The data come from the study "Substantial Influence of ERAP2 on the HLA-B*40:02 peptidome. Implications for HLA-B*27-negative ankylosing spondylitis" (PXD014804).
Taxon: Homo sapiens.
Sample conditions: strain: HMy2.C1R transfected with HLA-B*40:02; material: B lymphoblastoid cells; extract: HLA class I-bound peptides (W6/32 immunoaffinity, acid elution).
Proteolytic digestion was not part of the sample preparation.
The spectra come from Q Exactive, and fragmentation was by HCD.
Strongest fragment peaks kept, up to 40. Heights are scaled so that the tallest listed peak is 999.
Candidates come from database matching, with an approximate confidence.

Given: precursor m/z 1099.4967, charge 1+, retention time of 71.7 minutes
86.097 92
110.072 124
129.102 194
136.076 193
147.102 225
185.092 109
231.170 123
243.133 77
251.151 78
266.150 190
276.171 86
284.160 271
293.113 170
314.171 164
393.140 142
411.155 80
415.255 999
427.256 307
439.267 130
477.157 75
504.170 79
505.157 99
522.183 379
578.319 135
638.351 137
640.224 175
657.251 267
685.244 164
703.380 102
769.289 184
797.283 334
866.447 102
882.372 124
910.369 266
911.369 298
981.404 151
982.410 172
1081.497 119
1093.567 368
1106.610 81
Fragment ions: 86.10 [imm. L/I], 136.08 [imm. Y], 231.17 [y_2], 266.15 [internal PSV-H2O], 284.16 [internal PSV], 293.11 [b_2], 393.14 [internal NDY], 415.26 [y_4], 504.17 [b_4-H2O], 505.16 [b_4-NH3], 522.18 [b_4], 578.32 [y_5], 657.25 [a_5], 685.24 [b_5]
Ranked matches:
  YENDYPSVI: 99%
Molecular formula: C50H70N10O18; Calculated monoisotopic mass: 1098.4870 Da; Mass error: +2.2 ppm; Backbone bonds with an ion: 4 of 8; From protein: Protein C-ets-1 (ETS1, P14921); Protein positions: 201-209; Species: Homo sapiens; Observed mass: 1098.489 Da